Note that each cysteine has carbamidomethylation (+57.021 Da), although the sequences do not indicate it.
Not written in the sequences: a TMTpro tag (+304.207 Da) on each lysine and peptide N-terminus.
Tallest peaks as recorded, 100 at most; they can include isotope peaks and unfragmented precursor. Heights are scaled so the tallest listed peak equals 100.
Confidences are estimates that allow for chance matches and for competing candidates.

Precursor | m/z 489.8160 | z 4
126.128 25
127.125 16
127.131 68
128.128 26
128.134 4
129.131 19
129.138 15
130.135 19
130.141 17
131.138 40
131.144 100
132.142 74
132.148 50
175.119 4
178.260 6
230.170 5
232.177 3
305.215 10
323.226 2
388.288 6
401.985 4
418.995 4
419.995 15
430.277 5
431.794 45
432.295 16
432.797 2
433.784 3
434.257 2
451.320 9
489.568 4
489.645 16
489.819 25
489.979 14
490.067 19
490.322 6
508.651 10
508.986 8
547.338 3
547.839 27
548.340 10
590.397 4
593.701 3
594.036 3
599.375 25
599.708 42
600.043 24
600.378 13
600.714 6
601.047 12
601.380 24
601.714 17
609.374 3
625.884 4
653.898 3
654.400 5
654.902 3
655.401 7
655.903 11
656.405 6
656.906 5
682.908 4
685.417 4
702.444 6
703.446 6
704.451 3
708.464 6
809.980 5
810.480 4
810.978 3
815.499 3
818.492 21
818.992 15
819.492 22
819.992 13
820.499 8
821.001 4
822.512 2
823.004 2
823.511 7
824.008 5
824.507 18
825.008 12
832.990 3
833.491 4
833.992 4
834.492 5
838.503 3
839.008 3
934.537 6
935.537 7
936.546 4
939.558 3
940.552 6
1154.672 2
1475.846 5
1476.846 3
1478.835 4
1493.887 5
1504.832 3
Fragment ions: 451.320: y1 +K | 431.794: y5^2+ | 434.257: b1 +E | 433.784: b2^2+ +K | 547.839: b4^2+ +LD | 625.884: b6^2+ +VG | 590.397: y2-NH3 | 489.819: parent^4+ | 305.215: whole tag | 126.128: reporter | 127.125: reporter | 127.131: reporter | 128.128: reporter | 128.134: reporter | 129.131: reporter | 129.138: reporter | 130.135: reporter | 130.141: reporter | 131.138: reporter | 131.144: reporter | 132.142: reporter | 132.148: reporter | 432.295: y5^2+ iso1 | 432.797: y5^2+ iso2 | 490.067: parent^4+ iso1 | 490.322: parent^4+ iso2 | 548.340: b4^2+ iso1
Call: EKLDVGVRK
Assignment confidence: very high
Other contenders: -
Molecular formula: C69[13C]21H157N17[15N]6O23; Calculated mass: 1955.2349 Da; Intensity explained: 54%; Bond coverage: 5 of 8; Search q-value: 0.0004; Protein match: Ryanodine receptor 2 (Ryr2, E9Q401)

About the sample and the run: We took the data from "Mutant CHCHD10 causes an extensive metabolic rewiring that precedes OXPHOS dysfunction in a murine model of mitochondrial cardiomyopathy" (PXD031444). The sample was prepared from Mus musculus. The sample: material: heart. The protease here was trypsin. Fragmentation was carried out by HCD, with Orbitrap Fusion Lumos as the instrument.